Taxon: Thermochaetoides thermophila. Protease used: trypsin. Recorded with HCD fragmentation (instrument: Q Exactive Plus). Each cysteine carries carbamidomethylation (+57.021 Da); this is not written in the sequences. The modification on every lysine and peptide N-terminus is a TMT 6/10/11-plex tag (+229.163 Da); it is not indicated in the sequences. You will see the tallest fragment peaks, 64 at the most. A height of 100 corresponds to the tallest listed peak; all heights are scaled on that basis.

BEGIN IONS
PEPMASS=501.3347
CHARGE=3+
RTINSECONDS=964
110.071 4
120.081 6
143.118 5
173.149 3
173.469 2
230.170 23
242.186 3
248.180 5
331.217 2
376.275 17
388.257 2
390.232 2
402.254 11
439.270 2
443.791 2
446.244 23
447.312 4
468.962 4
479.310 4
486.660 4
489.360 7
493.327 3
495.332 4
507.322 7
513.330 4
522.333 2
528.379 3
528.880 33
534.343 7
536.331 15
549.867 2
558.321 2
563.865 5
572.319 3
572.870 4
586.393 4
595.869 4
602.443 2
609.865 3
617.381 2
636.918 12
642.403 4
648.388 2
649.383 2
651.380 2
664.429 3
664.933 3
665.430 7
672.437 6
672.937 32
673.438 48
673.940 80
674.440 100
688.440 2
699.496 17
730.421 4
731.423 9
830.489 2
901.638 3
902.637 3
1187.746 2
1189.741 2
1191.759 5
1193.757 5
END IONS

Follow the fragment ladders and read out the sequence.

The precursor appears at m/z 501.3347 with charge 3+; its neutral mass is 1500.982 Da.

Reading the y ions from the C-terminus, with water plus a proton (19.018) as the start:
y1 376.275: +357.257 = K(+229.16)
y2 489.360: +113.085 = L/I
y3 602.443: +113.083 = L/I
y4 699.496: +97.053 = P
Beyond the last y ion, up to the whole peptide (MH+): 802.49 = residues left unassigned

b ladder (N-terminus first), start = proton (1.007):
b1 331.217: +330.210 = T with the terminal +229.16
b2 446.244: +115.027 = D

Across the two ladders, b 446.244 to the complement of y 699.496: 357.26 = K(+229.16)

For the matched peptide, TDKPLLK, the calculated mass is 1500.985 Da. The steps do not tell L from I, so the letters chosen there are not shown by the ladders.

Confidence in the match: 99%
Annotation: 376.275 -> y1, 489.360 -> y2, 602.443 -> y3, 699.496 -> y4, 528.880 -> y5^2, 586.393 -> y6^2, 331.217 -> b1, 446.244 -> b2, 402.254 -> b3^2, 507.322 -> b5^2, 563.865 -> b6^2, 495.332 -> prec-18^3, 230.170 -> tag ion